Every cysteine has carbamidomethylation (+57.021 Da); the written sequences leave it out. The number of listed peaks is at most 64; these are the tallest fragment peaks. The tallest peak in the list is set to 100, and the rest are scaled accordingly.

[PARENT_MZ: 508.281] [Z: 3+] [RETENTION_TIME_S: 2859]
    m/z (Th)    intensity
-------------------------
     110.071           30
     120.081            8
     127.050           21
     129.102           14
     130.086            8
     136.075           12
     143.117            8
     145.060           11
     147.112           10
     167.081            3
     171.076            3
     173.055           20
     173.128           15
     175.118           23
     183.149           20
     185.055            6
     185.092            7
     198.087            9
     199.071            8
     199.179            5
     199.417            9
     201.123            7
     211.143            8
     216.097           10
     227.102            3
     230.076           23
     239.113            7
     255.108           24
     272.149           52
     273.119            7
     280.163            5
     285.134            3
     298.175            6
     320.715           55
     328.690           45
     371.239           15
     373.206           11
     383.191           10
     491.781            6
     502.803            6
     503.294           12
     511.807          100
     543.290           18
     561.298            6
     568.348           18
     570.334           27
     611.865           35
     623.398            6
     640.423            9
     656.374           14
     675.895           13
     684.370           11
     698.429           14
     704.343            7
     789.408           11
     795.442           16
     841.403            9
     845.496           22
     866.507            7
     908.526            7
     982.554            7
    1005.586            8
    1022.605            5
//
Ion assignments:
- y1 +R, 175.118
- y3 +PV, 371.239
- y5 +LR, 640.423
- y5²⁺, 320.715
- y9, 1022.605
- y9²⁺, 511.807
- y10²⁺ +L, 568.348
- y11²⁺ +S, 611.865
- y13²⁺ +GA, 675.895
- b2 +GD, 173.055
- b3 +G, 230.076
- y5-NH3, 623.398
- y7-NH3, 795.442
- y8-NH3, 908.526
- y9-NH3, 1005.586
- y9-H2O²⁺, 502.803
- y9-NH3²⁺, 503.294
- a2, 145.060
- int(SL-CO), 173.128
- int(LP-CO), 183.149
- int(GAS-H2O), 198.087
- int(SL), 201.123
- int(LP), 211.143
- int(GAS), 216.097
- int(SLP-H2O), 280.163
- int(SLP), 298.175
- int(PIGD), 383.191
ID: GDGASLPIGDLRPVR
Assignment confidence: 99%
Alternative assignments: none
Matched intensity: 50%
Cleavages seen: 8 of 14
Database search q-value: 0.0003
Observed mass: 1521.821 Da

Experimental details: The sample material stems from Bos taurus. Sample conditions: strain: TBL20 (BL20 infected with Theileria annulata Hissar); material: extracellular vesicles from culture supernatant; treatment: Theileria annulata infection; time: 12 hours conditioning; medium: RPMI with 20% EV-depleted fetal calf serum; extract: ultracentrifugation EV pellet, tryptic digest. Proteins were cut into peptides with trypsin. The instrument in this experiment was Q Exactive.